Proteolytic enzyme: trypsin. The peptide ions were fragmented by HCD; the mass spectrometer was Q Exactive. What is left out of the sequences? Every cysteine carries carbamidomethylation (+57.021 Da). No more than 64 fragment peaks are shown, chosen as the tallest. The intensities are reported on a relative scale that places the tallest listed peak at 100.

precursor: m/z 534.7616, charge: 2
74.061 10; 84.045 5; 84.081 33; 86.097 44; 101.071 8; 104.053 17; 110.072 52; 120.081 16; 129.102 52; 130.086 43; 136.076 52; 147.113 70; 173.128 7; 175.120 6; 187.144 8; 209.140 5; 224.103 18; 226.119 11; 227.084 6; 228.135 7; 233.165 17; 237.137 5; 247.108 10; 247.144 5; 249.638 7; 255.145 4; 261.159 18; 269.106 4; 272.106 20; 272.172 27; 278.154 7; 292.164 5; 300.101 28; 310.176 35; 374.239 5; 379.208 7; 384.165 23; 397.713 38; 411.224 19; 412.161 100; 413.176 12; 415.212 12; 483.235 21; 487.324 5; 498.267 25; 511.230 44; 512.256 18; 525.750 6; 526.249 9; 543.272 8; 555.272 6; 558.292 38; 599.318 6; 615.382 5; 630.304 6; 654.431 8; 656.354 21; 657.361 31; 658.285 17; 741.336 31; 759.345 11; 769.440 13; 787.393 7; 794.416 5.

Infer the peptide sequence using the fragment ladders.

The neutral mass of the precursor (m/z 534.7616, 2+) is 1067.509 Da.

y-ion series, C-terminus onward, starting at 19.018 (water plus a proton):
y1 147.113: +128.095 = K
y2 310.176: +163.063 = Y
y3 411.224: +101.048 = T
y4 558.292: +147.068 = F
y5 657.361: +99.069 = V
y6 794.416: +137.055 = H
Last y ion to MH+: 274.10 = a gap consistent with H + H

b ladder, starting at 1.007 for a proton, read from the N-terminus:
b ion 412.161: +411.154 = residues not identified by this step
b ion 511.230: +99.069 = V
b ion 759.345: +248.115 = possibly F + T
What remains between the final b ion and the whole peptide (MH+, less water)? 291.16 = possibly K + Y

These singly charged ions give only part of the sequence: [274.10 Da]HVFTYK.

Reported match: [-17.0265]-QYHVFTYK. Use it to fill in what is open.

274.10: [-17.0265]-QY, 274.095 by calculation
Calculated mass 1067.508 Da; observed 1067.509 Da.

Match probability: 99%
Labelled peaks:
imm T 74.061
a1 84.045
imm K-NH3 84.081
imm Q 101.071
imm H 110.072
imm F 120.081
y1-H2O 129.102
y1-NH3 130.086
imm Y 136.076
y1 147.113
a2 247.108
VF internal 247.144
y2-H2O 292.164
y2 310.176
a3 384.165
y6 2+ 397.713
y3 411.224
b3 412.161
a4 483.235
b4 511.230
p-H2O 2+ 525.750
p-NH3 2+ 526.249
y4 558.292
y5 657.361
b6-H2O 741.336
b6 759.345
y6 794.416